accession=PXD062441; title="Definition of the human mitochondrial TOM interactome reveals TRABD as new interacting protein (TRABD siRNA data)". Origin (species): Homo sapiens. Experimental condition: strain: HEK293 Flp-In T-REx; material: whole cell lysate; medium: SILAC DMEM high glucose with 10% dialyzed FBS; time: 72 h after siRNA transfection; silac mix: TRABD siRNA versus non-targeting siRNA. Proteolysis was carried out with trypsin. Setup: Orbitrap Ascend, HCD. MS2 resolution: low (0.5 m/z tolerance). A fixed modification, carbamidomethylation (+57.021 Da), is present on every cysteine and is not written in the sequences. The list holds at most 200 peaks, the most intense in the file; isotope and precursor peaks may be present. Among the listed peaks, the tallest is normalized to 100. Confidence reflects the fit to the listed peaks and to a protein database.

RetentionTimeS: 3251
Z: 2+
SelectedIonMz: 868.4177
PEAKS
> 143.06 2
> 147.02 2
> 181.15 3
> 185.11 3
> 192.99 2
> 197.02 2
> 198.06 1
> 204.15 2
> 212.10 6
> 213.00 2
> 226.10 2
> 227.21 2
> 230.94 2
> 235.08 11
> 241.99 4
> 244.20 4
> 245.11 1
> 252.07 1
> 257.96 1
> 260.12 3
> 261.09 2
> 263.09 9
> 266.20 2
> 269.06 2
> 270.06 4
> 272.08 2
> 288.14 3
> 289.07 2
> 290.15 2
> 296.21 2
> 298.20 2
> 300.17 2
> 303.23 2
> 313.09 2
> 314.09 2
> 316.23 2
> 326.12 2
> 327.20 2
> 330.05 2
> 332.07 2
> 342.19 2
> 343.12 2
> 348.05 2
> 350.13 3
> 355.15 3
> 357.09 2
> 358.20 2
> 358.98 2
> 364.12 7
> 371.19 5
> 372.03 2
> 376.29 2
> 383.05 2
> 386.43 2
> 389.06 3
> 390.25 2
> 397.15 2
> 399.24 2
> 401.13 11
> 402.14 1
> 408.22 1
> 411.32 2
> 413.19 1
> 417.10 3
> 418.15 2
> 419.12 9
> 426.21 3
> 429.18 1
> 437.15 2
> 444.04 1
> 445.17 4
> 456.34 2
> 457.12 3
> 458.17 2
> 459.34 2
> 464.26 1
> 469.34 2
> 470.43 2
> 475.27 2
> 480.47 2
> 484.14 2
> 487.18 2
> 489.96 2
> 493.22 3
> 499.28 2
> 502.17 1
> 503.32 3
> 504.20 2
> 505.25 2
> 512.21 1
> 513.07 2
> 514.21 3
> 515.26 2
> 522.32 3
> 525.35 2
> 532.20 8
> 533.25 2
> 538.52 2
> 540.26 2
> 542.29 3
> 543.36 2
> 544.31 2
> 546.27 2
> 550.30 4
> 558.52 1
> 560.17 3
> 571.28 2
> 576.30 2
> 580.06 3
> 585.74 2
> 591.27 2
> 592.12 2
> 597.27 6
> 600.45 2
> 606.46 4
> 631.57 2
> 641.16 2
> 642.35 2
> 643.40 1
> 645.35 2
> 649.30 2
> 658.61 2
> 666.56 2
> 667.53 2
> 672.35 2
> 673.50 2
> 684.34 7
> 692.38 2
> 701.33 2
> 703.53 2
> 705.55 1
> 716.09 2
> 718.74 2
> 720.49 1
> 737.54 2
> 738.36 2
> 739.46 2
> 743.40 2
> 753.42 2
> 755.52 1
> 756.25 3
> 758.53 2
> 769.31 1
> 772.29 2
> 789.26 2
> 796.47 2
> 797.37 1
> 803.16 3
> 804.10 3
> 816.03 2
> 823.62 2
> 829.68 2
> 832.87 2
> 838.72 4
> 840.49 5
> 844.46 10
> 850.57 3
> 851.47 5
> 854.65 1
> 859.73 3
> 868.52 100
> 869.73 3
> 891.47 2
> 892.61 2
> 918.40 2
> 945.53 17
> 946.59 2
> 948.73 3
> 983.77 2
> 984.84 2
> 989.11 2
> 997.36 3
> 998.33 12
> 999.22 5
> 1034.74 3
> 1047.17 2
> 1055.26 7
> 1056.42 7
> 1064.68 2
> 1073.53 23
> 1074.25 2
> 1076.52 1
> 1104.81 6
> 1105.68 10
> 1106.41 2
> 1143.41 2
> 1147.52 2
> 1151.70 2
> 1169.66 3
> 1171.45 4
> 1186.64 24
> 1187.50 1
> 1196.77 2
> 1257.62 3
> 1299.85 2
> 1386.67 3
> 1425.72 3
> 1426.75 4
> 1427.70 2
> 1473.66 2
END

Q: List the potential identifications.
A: DFSSIIQTCSGNIQR[+10.0083] (99%)

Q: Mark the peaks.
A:
185.11 → y1+
235.08 → a2+
263.09 → b2+
296.21 → y2-NH3+
332.07 → b3-H2O+
350.13 → b3+
419.12 → b4-H2O+
426.21 → y3+
437.15 → b4+
532.20 → b5-H2O+
533.25 → b5-H2O+ isotope
540.26 → y4+
550.30 → b5+
597.27 → y5+
645.35 → b6-H2O+
684.34 → y6+
844.46 → y7+
859.73 → precursor-H2O++
892.61 → b8+
945.53 → y8+
946.59 → y8+ isotope
1073.53 → y9+
1186.64 → y10+
1187.50 → y10+ isotope
1386.67 → y12+
1473.66 → y13+

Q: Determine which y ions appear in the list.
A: y1, y3, y4, y5, y6, y7, y8, y9, y10, y12 and y13.

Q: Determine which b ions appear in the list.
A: b2, b3, b4, b5 and b8.